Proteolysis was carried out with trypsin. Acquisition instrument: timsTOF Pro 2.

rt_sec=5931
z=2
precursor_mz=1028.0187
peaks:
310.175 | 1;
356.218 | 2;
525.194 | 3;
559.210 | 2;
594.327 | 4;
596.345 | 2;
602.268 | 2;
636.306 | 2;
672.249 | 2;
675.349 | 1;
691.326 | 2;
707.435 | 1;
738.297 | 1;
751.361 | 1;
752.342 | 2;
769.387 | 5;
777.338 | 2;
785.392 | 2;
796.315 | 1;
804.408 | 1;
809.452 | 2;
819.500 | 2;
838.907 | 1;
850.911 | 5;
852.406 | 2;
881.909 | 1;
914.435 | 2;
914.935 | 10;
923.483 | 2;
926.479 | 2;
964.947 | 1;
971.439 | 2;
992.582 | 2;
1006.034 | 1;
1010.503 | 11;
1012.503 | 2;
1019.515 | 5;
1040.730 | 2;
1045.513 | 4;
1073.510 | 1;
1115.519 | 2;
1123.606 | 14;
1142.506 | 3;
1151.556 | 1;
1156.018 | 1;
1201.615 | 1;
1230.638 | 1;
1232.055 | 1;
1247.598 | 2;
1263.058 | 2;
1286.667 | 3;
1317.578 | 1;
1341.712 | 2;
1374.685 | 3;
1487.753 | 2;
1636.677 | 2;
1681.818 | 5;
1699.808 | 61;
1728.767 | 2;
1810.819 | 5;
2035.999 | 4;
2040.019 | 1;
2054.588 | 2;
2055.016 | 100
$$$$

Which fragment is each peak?
310.18 y2 +YK | 594.33 y5 +GQV | 923.48 y8 +DTL | 1010.50 y9 +S | 1123.61 y10 +I | 1286.67 y11 +Y | 1487.75 y13 +NS | 1699.81 y15 +PD | 914.94 y16++ +E | 356.22 b3 +IIE | 769.39 b7 | 1045.51 b9 +YI | 1247.60 b11 +SD | 1681.82 y15-H2O | 1810.82 y16-H2O | 751.36 b7-H2O | 752.34 b7-NH3 | 914.44 b8-H2O | 1115.52 b10-NH3 | 1019.52 p-NH3++

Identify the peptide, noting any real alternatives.
- IIEPDNSYISDTLGQVYK 0.99

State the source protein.
Sterile alpha motif domain-containing protein 9 (SAMD9, Q5K651), residues 1111 to 1128.

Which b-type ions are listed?
b3, b7, b9 and b11.

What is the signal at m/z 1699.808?
m/z 1699.808 corresponds to y15, i.e. the last 15 residues (PDNSYISDTLGQVYK), charge 1+.

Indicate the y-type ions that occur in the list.
y2, y5, y8, y9, y10, y11, y13, y15 and y16.